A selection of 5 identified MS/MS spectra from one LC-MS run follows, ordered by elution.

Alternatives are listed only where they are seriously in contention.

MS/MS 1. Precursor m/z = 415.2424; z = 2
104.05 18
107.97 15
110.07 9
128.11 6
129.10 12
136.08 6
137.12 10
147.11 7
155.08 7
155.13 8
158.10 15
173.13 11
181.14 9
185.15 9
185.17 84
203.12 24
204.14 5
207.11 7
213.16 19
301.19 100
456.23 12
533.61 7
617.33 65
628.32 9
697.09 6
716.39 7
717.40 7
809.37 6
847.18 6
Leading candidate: LVGGTTPGK
Probability: 85%
Other possibilities: anything else (15%)
PTMs: none; Formula: C36H64N10O12; Share of listed intensity explained: 60%; Backbone bonds with an ion: 5 of 8; Precursor neutral mass: 828.470 Da
Ions assigned: y1-H2O = 129.10 | y1 = 147.11 | PG internal = 155.08 | a2 = 185.17 | y2 = 204.14 | b2 = 213.16 | y3 = 301.19 | y7 = 617.33 | y8 = 716.39

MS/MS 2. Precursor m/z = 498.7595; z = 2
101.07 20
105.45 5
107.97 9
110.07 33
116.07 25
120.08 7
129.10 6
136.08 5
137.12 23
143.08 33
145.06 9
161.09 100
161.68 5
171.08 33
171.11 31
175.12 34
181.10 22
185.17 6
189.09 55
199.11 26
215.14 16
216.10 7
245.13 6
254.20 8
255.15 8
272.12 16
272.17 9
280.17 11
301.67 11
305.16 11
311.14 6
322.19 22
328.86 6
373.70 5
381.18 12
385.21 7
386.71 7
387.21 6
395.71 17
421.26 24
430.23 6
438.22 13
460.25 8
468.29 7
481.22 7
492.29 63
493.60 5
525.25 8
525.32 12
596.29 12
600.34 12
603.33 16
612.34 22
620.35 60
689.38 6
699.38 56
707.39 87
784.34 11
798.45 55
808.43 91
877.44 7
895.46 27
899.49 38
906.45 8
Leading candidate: TSTSQAVFR
Probability: 99%
Other possibilities: none
PTMs: none; Formula: C42H69N13O15; Share of listed intensity explained: 54%; Backbone bonds with an ion: 8 of 8; Precursor neutral mass: 995.504 Da
Ions assigned: imm. Q = 101.07 | imm. F = 120.08 | a2 = 161.09 | b2-H2O = 171.08 | AV internal = 171.11 | y1 = 175.12 | b2 = 189.09 | SQ internal = 216.10 | b3-H2O = 272.12 | y2-NH3 = 305.16 | y2 = 322.19 | y7-H2O²⁺ = 395.71 | y3 = 421.26 | y4 = 492.29 | y5-NH3 = 603.33 | y5 = 620.35 | y6 = 707.39 | y7 = 808.43 | y8 = 895.46

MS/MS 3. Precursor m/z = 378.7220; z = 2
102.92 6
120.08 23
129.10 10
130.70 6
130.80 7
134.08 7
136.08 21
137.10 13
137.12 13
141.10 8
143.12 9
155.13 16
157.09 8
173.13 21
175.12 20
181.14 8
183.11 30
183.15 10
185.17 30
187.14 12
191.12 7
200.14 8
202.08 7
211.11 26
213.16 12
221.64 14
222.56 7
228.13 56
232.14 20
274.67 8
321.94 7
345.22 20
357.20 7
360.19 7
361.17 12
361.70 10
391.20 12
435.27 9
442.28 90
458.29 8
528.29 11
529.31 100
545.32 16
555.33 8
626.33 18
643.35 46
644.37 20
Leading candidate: LNSPIGR
Probability: 99%
Other possibilities: none
PTMs: none; Formula: C32H57N11O10; Share of listed intensity explained: 50%; Backbone bonds with an ion: 6 of 6; Precursor neutral mass: 755.429 Da
Ions assigned: y1 = 175.12 | a2 = 200.14 | NS internal = 202.08 | b2-NH3 = 211.11 | y4²⁺ = 221.64 | b2 = 228.13 | y2 = 232.14 | y3 = 345.22 | y4 = 442.28 | y5 = 529.31 | y6-NH3 = 626.33 | y6 = 643.35

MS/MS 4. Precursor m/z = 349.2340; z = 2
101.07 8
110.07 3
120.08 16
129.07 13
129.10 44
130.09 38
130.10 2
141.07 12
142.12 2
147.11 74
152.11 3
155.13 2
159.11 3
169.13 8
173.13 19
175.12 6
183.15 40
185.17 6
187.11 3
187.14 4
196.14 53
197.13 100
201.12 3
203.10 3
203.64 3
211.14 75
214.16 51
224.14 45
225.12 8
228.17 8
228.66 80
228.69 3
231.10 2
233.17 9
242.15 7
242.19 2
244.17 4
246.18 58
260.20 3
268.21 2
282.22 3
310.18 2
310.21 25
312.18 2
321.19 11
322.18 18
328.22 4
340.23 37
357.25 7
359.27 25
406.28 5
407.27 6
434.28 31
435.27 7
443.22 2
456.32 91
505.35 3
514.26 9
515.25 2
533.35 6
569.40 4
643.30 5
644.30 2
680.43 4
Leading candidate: AGLPVIK
Probability: 98%
Other possibilities: none
PTMs: none; Formula: C33H60N8O8; Share of listed intensity explained: 69%; Backbone bonds with an ion: 5 of 6; Precursor neutral mass: 696.453 Da
Ions assigned: a2 = 101.07 | b2 = 129.07 | y1-H2O = 129.10 | y1-NH3 = 130.09 | y1 = 147.11 | PV-CO internal = 169.13 | LP-CO internal = 183.15 | PV internal = 197.13 | LP internal = 211.14 | a3 = 214.16 | b3-H2O = 224.14 | y4²⁺ = 228.66 | b3 = 242.15 | y2-H2O = 242.19 | y2 = 260.20 | LPV internal = 310.21 | b4-H2O = 321.19 | prec-H2O²⁺ = 340.23 | y3 = 359.27 | y4 = 456.32 | b6-H2O = 533.35 | y5 = 569.40

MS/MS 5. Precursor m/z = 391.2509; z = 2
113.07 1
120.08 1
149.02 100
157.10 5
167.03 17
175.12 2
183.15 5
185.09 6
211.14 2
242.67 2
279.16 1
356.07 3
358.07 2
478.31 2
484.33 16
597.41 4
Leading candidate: SPLPIVR
Probability: 95%
Other possibilities: none
PTMs: none; Formula: C36H64N10O9; Share of listed intensity explained: 20%; Backbone bonds with an ion: 3 of 6; Precursor neutral mass: 780.487 Da
Ions assigned: a2 = 157.10 | y1 = 175.12 | b2 = 185.09 | y4²⁺ = 242.67 | y4 = 484.33 | y5 = 597.41

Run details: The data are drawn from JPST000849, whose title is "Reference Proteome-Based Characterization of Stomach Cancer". The material is from Homo sapiens. Sample conditions: strain: MKN-74; material: cells; health: stomach cancer; fraction: fraction 7. Proteolytic enzyme: trypsin. Precursors were fragmented using HCD; instrument: Q Exactive.